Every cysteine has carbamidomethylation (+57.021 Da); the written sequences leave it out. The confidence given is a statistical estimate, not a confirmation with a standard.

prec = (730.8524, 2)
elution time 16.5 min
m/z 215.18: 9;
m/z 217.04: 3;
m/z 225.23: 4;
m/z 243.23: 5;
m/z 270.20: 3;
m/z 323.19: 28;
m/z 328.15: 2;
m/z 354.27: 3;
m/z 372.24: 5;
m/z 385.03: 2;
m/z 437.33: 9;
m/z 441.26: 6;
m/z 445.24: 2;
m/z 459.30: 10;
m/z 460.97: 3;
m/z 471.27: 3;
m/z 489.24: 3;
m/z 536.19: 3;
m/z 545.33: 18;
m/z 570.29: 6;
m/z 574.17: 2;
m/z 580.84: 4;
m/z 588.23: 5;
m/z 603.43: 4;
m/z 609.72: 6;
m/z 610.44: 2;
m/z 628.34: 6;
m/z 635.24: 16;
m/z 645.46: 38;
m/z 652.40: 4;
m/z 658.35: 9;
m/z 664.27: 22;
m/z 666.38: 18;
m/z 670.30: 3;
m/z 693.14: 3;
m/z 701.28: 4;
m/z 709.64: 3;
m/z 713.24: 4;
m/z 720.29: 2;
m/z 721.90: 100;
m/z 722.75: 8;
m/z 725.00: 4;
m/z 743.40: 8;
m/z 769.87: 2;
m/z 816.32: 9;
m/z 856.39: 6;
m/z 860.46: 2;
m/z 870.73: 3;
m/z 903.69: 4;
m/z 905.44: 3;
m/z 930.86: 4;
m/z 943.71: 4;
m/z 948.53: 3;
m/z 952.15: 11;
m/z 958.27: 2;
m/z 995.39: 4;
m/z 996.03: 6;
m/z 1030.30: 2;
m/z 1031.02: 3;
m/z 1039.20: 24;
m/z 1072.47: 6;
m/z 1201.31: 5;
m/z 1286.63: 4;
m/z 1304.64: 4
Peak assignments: {"215.18": "a2", "225.23": "b2-H2O", "243.23": "b2", "354.27": "b3-H2O", "372.24": "b3", "437.33": "y7++", "459.30": "b4 or y3", "545.33": "y9++", "570.29": "b5-H2O", "588.23": "b5", "628.34": "y5-NH3", "645.46": "y5", "666.38": "y11++", "701.28": "b6", "721.90": "prec-H2O++", "743.40": "y6-NH3", "816.32": "b7", "1286.63": "b11"}
Interpretation: ELESELDGEQRR, confident
Modifications: none
Theoretical neutral mass: 1459.6903 Da
Explained intensity: 51%
Bonds covered: 7 of 11
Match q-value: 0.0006
Protein's organism: Caenorhabditis elegans
Neutral mass: 1459.690 Da
Residues whose order the peaks leave open: S4-E5, G8-R11

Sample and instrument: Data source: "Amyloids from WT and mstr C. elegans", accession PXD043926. Biological source: Caenorhabditis elegans. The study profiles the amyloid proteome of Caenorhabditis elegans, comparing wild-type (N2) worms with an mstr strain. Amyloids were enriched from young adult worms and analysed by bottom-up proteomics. Cleaved with trypsin. Fragment spectra were generated by HCD and measured on Orbitrap Fusion Lumos. Fragment masses are of low resolution, good to about 0.5 m/z.